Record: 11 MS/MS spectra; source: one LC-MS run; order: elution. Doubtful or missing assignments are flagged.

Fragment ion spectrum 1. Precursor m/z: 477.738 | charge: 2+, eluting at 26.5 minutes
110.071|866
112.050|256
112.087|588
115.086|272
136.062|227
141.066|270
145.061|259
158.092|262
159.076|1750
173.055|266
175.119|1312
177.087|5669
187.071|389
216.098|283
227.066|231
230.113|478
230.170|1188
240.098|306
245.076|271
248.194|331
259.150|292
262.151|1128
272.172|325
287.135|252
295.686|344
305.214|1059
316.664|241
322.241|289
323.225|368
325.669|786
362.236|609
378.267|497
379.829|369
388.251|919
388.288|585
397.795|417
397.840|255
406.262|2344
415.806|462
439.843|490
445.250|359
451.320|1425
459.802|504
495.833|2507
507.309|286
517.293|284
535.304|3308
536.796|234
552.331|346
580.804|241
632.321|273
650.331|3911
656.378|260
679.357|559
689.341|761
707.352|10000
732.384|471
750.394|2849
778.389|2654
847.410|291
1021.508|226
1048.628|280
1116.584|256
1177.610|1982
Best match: [TMTpro]-TEN[Deamidated]GASA, high, 98%
Mods: a TMTpro tag on the N-terminus and deamidation on N3
Bonds covered: 5 of 6
Order not shown by the fragments: S6-A7
Fragment ions:
ion	m/z
y2	177.09
b1	406.26
b2	535.30
b3	650.33
b4	707.35
b5	778.39
y2-H2O	159.08
y3-H2O	230.11
y4-H2O	287.14
b2-H2O	517.29
b3-H2O	632.32
b4-H2O	689.34
b6-H2O	847.41
a1	378.27
a2	507.31
a4	679.36
a5	750.39
internal-N[Deamidated]G-CO	145.06
internal-N[Deamidated]G	173.06
internal-GAS	216.10
internal-EN[Deamidated]-H2O	227.07
internal-EN[Deamidated]	245.08
cleaved tag	305.21

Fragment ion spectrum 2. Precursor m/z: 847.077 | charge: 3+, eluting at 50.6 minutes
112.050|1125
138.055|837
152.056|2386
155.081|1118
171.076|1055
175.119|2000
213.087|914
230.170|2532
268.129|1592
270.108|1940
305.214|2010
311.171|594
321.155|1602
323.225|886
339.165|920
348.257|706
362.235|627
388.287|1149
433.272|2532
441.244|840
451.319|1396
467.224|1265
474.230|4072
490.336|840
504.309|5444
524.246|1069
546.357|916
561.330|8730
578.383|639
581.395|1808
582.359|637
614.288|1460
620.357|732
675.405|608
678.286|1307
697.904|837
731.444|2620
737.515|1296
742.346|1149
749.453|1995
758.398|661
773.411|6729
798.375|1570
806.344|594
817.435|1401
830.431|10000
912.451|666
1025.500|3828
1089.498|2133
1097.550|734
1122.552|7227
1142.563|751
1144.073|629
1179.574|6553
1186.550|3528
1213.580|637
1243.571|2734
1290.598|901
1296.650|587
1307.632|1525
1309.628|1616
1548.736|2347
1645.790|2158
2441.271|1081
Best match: [TMTpro]-GAAGPDGPP[Oxidation]GAQGPP[Oxidation]GLQGM[Oxidation]P[Oxidation]GER, medium, 70%
Fragment ions:
ion	m/z
y1	175.12
y4	474.23
y6	678.29
y7	806.34
y10	1089.50
y11	1186.55
y12	1243.57
b1	362.24
b2	433.27
b3	504.31
b4	561.33
b6	773.41
b7	830.43
b10	1097.55
b12	1296.65
y6-CH4SO	614.29
y7-CH4SO	742.35
y9-CH4SO	912.45
y10-CH4SO	1025.50
y11-CH4SO	1122.55
y12-CH4SO	1179.57
y13-CH4SO	1307.63
y16-CH4SO	1548.74
y17-CH4SO	1645.79
internal-GP	155.08
internal-P[Oxidation]G	171.08
internal-PD	213.09
internal-GPP[Oxidation]	268.13
internal-GPD	270.11
internal-PP[Oxidation]GA	339.17
internal-PP[Oxidation]GAQ	467.22
internal-PP[Oxidation]GAQG	524.25
cleaved tag	305.21

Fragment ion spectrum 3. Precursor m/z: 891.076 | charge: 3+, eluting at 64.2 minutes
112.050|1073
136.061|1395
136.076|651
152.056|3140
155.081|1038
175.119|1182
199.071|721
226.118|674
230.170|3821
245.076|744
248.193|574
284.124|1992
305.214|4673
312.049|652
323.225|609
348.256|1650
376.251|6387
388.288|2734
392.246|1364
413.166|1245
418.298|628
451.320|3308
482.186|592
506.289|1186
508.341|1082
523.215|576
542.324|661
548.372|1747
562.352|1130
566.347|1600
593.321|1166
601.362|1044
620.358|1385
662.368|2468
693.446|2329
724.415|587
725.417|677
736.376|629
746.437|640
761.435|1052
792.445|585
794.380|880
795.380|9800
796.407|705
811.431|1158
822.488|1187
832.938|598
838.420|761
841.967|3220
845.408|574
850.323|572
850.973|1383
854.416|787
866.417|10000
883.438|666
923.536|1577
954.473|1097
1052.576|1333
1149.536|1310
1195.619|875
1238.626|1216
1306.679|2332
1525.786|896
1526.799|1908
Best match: [TMTpro]-SNSSDAPGEES[Phospho]SSETEK[TMTpro]EI, low, 40% or [TMTpro]-SNSSDAPGEESS[Phospho]SETEK[TMTpro]EI, very low, 35% or [TMTpro]-SNSSDAPGEESSS[Phospho]ETEK[TMTpro]EI, very low, 25%
Fragment ions (top candidate):
ion	m/z
y3	693.45
y4	822.49
y5	923.54
y6	1052.58
b1	392.25
b2	506.29
b3	593.32
b5	795.38
b6	866.42
b9	1149.54
y13-H3PO4^2	854.42
a6	838.42
internal-APG	226.12
internal-DAP	284.12
internal-PGEE	413.17
internal-ETEK[TMTpro]	792.45
cleaved tag	305.21

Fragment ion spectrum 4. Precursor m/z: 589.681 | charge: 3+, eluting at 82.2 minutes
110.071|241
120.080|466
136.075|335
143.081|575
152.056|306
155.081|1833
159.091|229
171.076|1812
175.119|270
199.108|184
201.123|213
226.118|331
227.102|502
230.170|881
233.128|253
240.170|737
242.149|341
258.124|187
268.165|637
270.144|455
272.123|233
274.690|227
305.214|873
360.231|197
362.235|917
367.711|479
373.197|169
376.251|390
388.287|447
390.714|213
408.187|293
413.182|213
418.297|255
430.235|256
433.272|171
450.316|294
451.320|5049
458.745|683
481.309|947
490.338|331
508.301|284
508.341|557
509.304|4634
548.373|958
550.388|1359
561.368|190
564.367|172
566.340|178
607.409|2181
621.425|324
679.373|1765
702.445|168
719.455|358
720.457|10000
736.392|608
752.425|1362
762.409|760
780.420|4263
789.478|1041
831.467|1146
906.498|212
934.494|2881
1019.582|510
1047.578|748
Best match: [TMTpro]-GFP[Oxidation]GTPGLP[Oxidation]GVK[TMTpro], medium, 75%
Fragment ions:
ion	m/z
y1	451.32
y2	550.39
y3	607.41
y4	720.46
b1	362.24
b2	509.30
b4	679.37
b5	780.42
b7	934.49
b8	1047.58
y4-H2O	702.45
b5-H2O	762.41
a2	481.31
a5	752.43
a7	906.50
a8	1019.58
internal-P[Oxidation]G-CO	143.08
internal-PG	155.08
internal-P[Oxidation]G	171.08
internal-TP	199.11
internal-PGL	268.17
internal-P[Oxidation]GV	270.14
internal-P[Oxidation]GT	272.12
F immonium	120.08
cleaved tag	305.21

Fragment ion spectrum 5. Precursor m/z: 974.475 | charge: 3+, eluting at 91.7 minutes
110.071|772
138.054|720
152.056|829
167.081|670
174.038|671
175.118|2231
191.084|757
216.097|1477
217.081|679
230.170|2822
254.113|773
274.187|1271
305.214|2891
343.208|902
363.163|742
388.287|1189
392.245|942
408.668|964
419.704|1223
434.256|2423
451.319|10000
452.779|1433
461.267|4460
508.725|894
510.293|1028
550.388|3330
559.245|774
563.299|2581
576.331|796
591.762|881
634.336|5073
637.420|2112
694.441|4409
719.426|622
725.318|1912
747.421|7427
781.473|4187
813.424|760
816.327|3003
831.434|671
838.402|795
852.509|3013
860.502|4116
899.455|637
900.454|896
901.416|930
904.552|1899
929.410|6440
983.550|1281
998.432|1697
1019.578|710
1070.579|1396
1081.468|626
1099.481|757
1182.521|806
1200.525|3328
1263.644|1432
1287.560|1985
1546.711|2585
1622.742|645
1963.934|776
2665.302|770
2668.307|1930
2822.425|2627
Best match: [TMTpro]-SS[Phospho]PC[Carbamidomethyl]LSTTSQLSSMSMASGSVK[TMTpro], fairly high, 90%
Mods: a TMTpro tag on the N-terminus, phosphorylation on S2, carbamidomethylation on C4 and a TMTpro tag on K22
Bonds covered: 13 of 21
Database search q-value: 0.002
Order not shown by the fragments: P3-C4, S6-L11, S12-M14
Fragment ions:
ion	m/z
y1	451.32
y2	550.39
y3	637.42
y4	694.44
y5	781.47
y6	852.51
y7	983.55
y8	1070.58
b1	392.25
b2	559.25
b4	816.33
b5	929.41
b11	1546.71
b2-H3PO4	461.27
b5-H3PO4	831.43
b6-H2O	998.43
b7-H2O	1099.48
b8-H2O	1200.53
b9-H2O	1287.56
a5	901.42
internal-SQ	216.10
cleaved tag	305.21

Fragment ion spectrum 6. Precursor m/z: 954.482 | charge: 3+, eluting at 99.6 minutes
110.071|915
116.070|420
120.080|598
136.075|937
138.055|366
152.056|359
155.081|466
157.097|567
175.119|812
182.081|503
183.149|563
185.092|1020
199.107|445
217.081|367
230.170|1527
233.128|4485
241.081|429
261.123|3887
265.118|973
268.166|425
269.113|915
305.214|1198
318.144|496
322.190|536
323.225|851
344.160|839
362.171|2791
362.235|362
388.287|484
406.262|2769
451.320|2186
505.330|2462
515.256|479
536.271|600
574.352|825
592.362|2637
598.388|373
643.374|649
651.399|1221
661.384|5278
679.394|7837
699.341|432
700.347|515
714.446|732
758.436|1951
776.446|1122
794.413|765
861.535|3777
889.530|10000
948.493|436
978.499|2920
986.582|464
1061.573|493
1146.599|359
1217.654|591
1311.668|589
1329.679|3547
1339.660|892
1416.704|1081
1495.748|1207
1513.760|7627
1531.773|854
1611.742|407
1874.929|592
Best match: [TMTpro]-TVSSPIPYTPSPSSSRPIS[Phospho]PGLSY, medium, 65% or [TMTpro]-TVSSPIPYTPSPSSS[Phospho]RPISPGLSY, very low, 10% or [TMTpro]-TVSSPIPYTPSPSS[Phospho]SRPISPGLSY, very low, 10% or [TMTpro]-TVSSPIPYTPSPS[Phospho]SSRPISPGLSY, very low, 10%
Fragment ions (top candidate):
ion	m/z
y1	182.08
y2	269.11
y5	536.27
y15	1611.74
b1	406.26
b2	505.33
b3	592.36
b4	679.39
b5	776.45
b6	889.53
b7	986.58
y13-H3PO4	1329.68
y14-H3PO4	1416.70
y15-H3PO4	1513.76
y18-H3PO4	1874.93
b3-H2O	574.35
b4-H2O	661.38
b5-H2O	758.44
a4	651.40
a6	861.54
internal-PG	155.08
internal-SP-CO	157.10
internal-SP	185.09
internal-TP	199.11
internal-PY-CO	233.13
internal-PY	261.12
internal-YT	265.12
internal-PGL	268.17
internal-PYT-H2O	344.16
internal-PYT	362.17
internal-PSSSR	515.26
Y immonium	136.08
cleaved tag	305.21

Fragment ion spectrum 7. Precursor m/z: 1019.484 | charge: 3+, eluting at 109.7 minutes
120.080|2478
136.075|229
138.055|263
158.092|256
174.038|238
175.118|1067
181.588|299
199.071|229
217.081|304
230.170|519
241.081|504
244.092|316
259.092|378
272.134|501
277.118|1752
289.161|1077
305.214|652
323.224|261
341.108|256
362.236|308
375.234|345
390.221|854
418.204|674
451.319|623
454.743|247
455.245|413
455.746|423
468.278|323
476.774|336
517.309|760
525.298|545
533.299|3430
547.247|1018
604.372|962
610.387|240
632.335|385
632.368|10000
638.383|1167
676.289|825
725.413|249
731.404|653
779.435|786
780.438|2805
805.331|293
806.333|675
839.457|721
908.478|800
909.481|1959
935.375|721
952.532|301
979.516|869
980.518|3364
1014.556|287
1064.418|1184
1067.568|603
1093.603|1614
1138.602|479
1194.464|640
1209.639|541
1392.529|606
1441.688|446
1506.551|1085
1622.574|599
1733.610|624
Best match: [TMTpro]-YGISNLDAAIEGAS[Phospho]DDM[Oxidation]TVVDAASLR picked at isotope +2, medium, 65% or [TMTpro]-YGISNLDAAIEGASDDM[Oxidation]T[Phospho]VVDAASLR picked at isotope +2, very low, 30%
Fragment ions (top candidate):
ion	m/z
y1	175.12
y3	375.23
y5	517.31
y6	632.34
y7	731.40
b1	468.28
b2	525.30
b3	638.38
b4	725.41
b5	839.46
b6	952.53
b7	1067.57
b8	1138.60
b9	1209.64
y1-NH3	158.09
y10-CH4SO	1014.56
a3	610.39
Y immonium	136.08
cleaved tag	305.21

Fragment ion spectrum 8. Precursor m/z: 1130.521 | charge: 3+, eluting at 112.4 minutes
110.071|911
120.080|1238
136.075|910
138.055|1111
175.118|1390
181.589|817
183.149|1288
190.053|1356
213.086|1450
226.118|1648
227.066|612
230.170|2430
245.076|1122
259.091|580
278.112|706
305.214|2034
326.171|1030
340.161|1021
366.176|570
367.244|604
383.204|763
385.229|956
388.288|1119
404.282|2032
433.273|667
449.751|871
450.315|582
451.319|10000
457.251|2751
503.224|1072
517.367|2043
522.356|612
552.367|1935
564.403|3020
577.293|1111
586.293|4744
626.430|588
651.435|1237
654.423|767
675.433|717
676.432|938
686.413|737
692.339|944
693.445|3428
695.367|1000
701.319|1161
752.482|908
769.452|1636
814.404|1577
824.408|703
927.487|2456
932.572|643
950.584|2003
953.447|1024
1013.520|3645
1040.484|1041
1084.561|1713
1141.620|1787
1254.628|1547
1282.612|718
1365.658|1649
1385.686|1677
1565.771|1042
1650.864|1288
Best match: [TMTpro]-VLHDEDAS[Phospho]ETLS[Phospho]LEEDTILLDEGPQR picked at isotope +1, fairly high, 90%
Mods: a TMTpro tag on the N-terminus, phosphorylation on S8 and phosphorylation on S12
Bonds covered: 15 of 25
Order not shown by the fragments: S8-E14, E15-D16, T17-I18, G23-Q25
Fragment ions:
ion	m/z
y1	175.12
y4	457.25
y5	586.29
y6	701.32
y7	814.40
y8	927.49
y10	1141.62
y12	1385.69
b1	404.28
b2	517.37
b3	654.42
b4	769.45
b4^2	385.23
b5^2	449.75
b6	1013.52
b7	1084.56
y3-NH3	383.20
b8-H3PO4^2	577.29
b9-H3PO4	1282.61
b10-H3PO4^2	692.34
b14-H3PO4^2	953.45
a3	626.43
internal-LHD	366.18
H immonium	110.07
cleaved tag	305.21

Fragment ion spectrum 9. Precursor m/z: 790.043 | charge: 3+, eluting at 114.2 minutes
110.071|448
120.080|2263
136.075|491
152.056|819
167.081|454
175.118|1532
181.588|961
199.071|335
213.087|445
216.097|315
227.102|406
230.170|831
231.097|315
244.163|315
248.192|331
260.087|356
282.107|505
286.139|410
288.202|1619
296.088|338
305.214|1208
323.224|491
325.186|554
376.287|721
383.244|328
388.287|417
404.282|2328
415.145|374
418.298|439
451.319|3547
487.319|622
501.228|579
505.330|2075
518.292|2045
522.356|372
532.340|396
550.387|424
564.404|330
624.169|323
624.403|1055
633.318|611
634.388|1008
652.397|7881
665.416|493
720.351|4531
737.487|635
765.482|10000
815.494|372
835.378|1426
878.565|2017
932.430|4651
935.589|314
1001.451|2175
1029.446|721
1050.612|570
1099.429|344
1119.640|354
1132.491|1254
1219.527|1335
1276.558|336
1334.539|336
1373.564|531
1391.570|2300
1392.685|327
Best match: [TMTpro]-VTFLIGDSMS[Phospho]PDSDTELR picked at isotope +1, high, 99%
Mods: a TMTpro tag on the N-terminus and phosphorylation on S10
Bonds covered: 15 of 17
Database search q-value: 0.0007
Order not shown by the fragments: S8-M9, T15-E16
Fragment ions:
ion	m/z
y1	175.12
y2	288.20
y4	518.29
y5	633.32
y6	720.35
y7	835.38
y8	932.43
y9	1099.43
b1	404.28
b2	505.33
b3	652.40
b4	765.48
b5	878.57
b6	935.59
b7	1050.61
y9-H3PO4	1001.45
y9-H3PO4^2	501.23
y10-H3PO4	1132.49
y11-H3PO4	1219.53
y12-H3PO4	1334.54
y13-H3PO4	1391.57
b2-H2O	487.32
b3-H2O	634.39
b8-H2O	1119.64
a1	376.29
a3	624.40
a4	737.49
internal-PD	213.09
internal-TE	231.10
internal-GDS	260.09
internal-IGD	286.14
internal-PDSD	415.15
F immonium	120.08
cleaved tag	305.21

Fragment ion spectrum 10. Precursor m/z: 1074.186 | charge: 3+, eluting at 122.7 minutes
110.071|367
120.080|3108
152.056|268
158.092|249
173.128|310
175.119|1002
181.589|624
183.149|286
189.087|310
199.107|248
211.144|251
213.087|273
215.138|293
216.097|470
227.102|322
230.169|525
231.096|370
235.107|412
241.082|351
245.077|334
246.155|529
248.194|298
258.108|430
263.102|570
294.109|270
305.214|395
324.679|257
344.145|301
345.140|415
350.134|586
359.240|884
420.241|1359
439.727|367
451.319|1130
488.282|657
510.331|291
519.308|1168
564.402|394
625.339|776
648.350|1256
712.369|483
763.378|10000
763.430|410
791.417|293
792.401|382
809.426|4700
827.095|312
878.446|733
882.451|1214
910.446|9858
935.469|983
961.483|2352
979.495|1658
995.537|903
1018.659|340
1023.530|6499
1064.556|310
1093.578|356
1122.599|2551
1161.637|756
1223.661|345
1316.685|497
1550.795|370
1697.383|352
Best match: [TMTpro]-DVEDFIVTSFDSQELLTS[Phospho]PSHELAR picked at isotope +1, high, 99%
Mods: a TMTpro tag on the N-terminus and phosphorylation on S18
Bonds covered: 14 of 24
Order not shown by the fragments: T8-S18
Fragment ions:
ion	m/z
y1	175.12
y2	246.16
y3	359.24
y4	488.28
y5	625.34
y6	712.37
y7	809.43
b1	420.24
b2	519.31
b3	648.35
b4	763.38
b5	910.45
b6	1023.53
b7	1122.60
y1-NH3	158.09
y7-H2O	791.42
y7-NH3	792.40
y8-H3PO4	878.45
y8-H3PO4^2	439.73
y9-H3PO4	979.50
a5	882.45
a6	995.54
internal-TS	189.09
internal-LT	215.14
internal-SQ	216.10
internal-SF	235.11
internal-ED	245.08
internal-QE	258.11
internal-DF	263.10
internal-VED	344.15
internal-SQE	345.14
internal-SFD	350.13
H immonium	110.07
F immonium	120.08
cleaved tag	305.21

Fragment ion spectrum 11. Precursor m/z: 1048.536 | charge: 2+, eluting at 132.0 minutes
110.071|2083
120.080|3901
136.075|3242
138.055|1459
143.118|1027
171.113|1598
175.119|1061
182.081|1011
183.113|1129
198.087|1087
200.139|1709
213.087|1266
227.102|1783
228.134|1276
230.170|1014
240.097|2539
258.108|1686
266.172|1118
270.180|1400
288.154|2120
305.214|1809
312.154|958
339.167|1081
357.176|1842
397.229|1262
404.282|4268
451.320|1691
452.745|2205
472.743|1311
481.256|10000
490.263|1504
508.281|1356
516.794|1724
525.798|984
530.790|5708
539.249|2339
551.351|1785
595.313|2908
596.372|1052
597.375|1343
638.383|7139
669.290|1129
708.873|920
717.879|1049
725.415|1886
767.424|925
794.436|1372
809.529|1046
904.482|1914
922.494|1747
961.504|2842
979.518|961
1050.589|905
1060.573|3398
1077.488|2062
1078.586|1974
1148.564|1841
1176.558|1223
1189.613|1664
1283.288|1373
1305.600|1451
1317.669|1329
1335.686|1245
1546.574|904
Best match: [TMTpro]-VFSSS[Phospho]QGVEQVVLGLY, fairly high, 95%
Mods: a TMTpro tag on the N-terminus and phosphorylation on S5
Bonds covered: 8 of 15
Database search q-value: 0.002
Termini: one end was not made by the enzyme
Order not shown by the fragments: S5-G7, Q10-L15
Fragment ions:
ion	m/z
y1	182.08
b1	404.28
b2	551.35
b3	638.38
b4	725.42
b7	1077.49
b8	1176.56
b9	1305.60
b5-H3PO4	794.44
b6-H3PO4	922.49
b7-H3PO4	979.52
b8-H3PO4	1078.59
b10-H3PO4	1335.69
a8	1148.56
internal-VLG	270.18
internal-VEQ-H2O	339.17
internal-VEQ	357.18
F immonium	120.08
Y immonium	136.08
cleaved tag	305.21

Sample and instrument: Sample origin: Mus musculus. Sample conditions: material: chondrocytes; extract: phosphopeptide enriched (Fe-NTA); fraction: 03. The protease here was trypsin. Acquisition was done on Orbitrap Fusion Lumos.